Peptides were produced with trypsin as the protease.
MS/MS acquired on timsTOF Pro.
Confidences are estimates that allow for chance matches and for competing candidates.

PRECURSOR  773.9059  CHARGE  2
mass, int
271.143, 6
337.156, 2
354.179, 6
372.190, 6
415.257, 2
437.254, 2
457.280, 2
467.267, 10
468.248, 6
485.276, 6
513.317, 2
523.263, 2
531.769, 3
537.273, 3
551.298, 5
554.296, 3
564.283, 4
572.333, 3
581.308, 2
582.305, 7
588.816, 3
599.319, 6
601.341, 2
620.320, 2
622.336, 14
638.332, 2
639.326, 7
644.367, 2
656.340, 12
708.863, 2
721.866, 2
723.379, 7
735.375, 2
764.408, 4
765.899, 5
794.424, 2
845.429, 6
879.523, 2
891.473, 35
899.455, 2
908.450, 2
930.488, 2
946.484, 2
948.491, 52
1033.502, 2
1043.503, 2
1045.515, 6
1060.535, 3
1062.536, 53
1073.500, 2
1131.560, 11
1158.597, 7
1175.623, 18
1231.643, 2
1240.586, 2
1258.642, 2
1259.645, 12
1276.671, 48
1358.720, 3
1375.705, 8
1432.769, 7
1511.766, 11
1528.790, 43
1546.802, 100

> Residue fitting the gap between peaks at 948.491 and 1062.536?
Gap: 114.045 | Match: asparagine (N) | Residue mass: 114.043

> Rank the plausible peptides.
- NGVTLNGPATANYVR, firm

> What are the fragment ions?
271.143: b3, 354.179: b4-H2O, 372.190: b4, 437.254: y3, 457.280: a5, 467.267: b5-H2O, 468.248: b5-NH3, 485.276: b5, 523.263: y10-NH3^2+, 531.769: y10^2+, 551.298: y4, 581.308: b6-H2O, 599.319: b6, 622.336: y5, 638.332: b7-H2O, 656.340: b7, 723.379: y6, 735.375: b8-H2O, 794.424: y7, 891.473: y8, 908.450: b10-NH3, 930.488: y9-H2O, 948.491: y9, 1045.515: y10-NH3, 1062.536: y10, 1158.597: y11-NH3, 1175.623: y11, 1258.642: y12-H2O, 1259.645: y12-NH3, 1276.671: y12, 1358.720: y13-NH3, 1432.769: y14, 1546.802: precursor